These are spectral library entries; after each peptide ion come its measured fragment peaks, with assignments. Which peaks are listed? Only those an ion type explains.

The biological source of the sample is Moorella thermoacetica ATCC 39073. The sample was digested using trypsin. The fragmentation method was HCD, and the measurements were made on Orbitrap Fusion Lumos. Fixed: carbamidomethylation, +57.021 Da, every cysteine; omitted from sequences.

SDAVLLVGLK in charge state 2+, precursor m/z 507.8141
129.103 88 y1-H2O
147.113 116 y1
175.072 267 a2
203.067 631 b2
260.196 62 y2
270.181 75 internal LVG
274.104 626 b3
284.198 93 internal AVL
317.219 335 y3
345.178 91 a4
373.171 106 b4
383.265 109 internal LLVG
397.282 79 internal AVLL
416.288 310 y4
529.372 342 y5
642.456 999 y6
741.523 374 y7
812.561 404 y8
How sure: almost certain

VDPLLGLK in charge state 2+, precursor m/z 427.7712
129.103 75 y1-H2O
130.086 49 y1-NH3
143.118 54 internal LG-CO
147.113 100 y1
171.113 10 internal LG
183.149 204 internal PL-CO
187.108 322 a2
199.181 13 internal LL-CO
211.144 167 internal PL
215.103 239 b2
227.175 16 internal LL
242.186 10 y2-H2O
260.197 39 y2
284.161 15 a3
284.197 33 internal LLG
312.156 14 b3
317.219 213 y3
320.723 546 y6 2+
324.228 58 internal PLL
326.172 39 internal DPL
378.238 11 y7 2+
381.250 169 internal PLLG
430.303 394 y4
439.254 12 internal DPLL
494.334 85 internal PLLGL
543.387 261 y5
640.440 999 y6
755.468 160 y7
How sure: almost certain

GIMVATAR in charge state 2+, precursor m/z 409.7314
143.118 757 a2
158.091 132 y1-NH3
171.113 148 b2
175.119 999 y1
229.131 95 y2-NH3
246.156 56 y2
302.154 107 b3
330.177 74 y3-NH3
347.204 108 y3
400.233 50 y4-H2O
401.220 57 b4
418.241 848 y4
517.310 736 y5
648.351 880 y6
How sure: almost certain

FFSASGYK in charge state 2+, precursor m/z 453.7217
120.081 960 immonium F
129.103 334 y1-H2O
130.087 152 y1-NH3
136.076 372 immonium Y
147.113 269 y1
267.149 594 a2
295.143 72 b2
310.176 101 y2
367.198 132 y3
525.266 98 y5
612.299 999 y6
741.354 78 y7-H2O
759.368 457 y7
How sure: almost certain

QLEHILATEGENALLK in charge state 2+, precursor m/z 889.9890
110.072 299 immonium H
129.102 256 y1-H2O
130.087 157 y1-NH3
147.113 344 y1
214.155 191 a2
223.156 200 internal HI-CO
224.140 164 b2-H2O
242.151 160 b2
251.150 158 internal HI
260.197 447 y2
267.109 264 internal EH
353.180 180 b3-H2O
371.192 193 b3
373.281 176 y3
380.194 215 internal LEH
444.318 172 y4
490.242 307 b4-H2O
491.226 853 b4-NH3
508.253 441 b4
558.363 185 y5
593.341 188 a5
603.329 234 b5-H2O
604.311 455 b5-NH3
621.337 398 b5
659.328 205 b12-H2O 2+
694.845 204 b13-H2O 2+
695.343 388 b13-NH3 2+
703.850 193 b13 2+
704.895 115 y13 2+
705.398 121 y13 2+ isotope
716.414 151 b6-H2O
717.399 264 b6-NH3
734.425 207 b6
744.423 256 y7
788.433 222 b7-NH3
805.459 165 b7
873.469 168 y8
880.981 275 precursor-H2O 2+
881.479 650 precursor-NH3 2+
974.515 370 y9
1018.523 128 b9-NH3
1045.552 594 y10
1158.638 999 y11
1204.587 138 b11-NH3
1271.724 364 y12
1389.672 234 b13-NH3
1408.784 146 y13
How sure: almost certain

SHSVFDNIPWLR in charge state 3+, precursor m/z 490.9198
110.072 27 immonium H
120.081 144 immonium F
175.119 155 y1
225.099 114 b2
235.109 29 internal FD-CO
263.104 29 internal FD
284.139 69 a3
286.172 202 y4 2+
288.203 50 y2
294.122 28 b3-H2O
312.129 57 b3
393.187 68 b4-H2O
411.199 81 b4
474.283 160 y3
554.311 54 y4-NH3
558.271 62 b5
571.335 999 y4
673.296 99 b6
759.340 42 a7
769.326 73 b7-H2O
787.338 288 b7
How sure: almost certain